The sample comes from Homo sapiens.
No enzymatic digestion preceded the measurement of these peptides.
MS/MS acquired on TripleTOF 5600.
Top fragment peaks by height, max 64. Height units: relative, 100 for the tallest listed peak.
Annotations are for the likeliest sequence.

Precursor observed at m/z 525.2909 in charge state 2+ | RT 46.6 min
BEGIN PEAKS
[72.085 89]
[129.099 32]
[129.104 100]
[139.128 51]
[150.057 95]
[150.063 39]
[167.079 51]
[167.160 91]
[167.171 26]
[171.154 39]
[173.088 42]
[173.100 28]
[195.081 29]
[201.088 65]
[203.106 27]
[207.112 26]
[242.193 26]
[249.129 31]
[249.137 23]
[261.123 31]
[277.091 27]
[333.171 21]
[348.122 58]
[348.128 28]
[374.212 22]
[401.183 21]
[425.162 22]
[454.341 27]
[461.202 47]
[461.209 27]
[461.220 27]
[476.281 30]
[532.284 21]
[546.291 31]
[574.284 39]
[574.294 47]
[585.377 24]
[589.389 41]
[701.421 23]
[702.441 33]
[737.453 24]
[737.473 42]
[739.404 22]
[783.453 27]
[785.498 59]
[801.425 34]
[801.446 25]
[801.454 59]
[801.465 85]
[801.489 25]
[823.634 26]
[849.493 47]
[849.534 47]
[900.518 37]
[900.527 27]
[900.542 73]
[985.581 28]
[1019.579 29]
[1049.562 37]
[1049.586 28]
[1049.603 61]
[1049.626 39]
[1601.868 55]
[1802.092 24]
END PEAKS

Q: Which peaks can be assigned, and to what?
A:
* 150.06 = y1
* 201.09 = b2
* 249.13 = y2
* 348.12 = b3
* 374.21 = int. M[+15.9949]IL
* 454.34 = int. ILKV
* 461.21 = b4
* 476.28 = y4
* 574.29 = b5
* 737.45 = b7-CH4SO
* 783.45 = b7-H2O
* 785.50 = y7-CH4SO
* 801.45 = b7
* 849.49 = y7
* 900.52 = b8

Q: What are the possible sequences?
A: AEM[+15.9949]ILKVVM
Confidence: almost certain, 99%
Other candidates: none close

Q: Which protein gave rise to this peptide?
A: Vacuolar protein sorting-associated protein 53 homolog (VPS53, Q5VIR6), residues 736 to 744.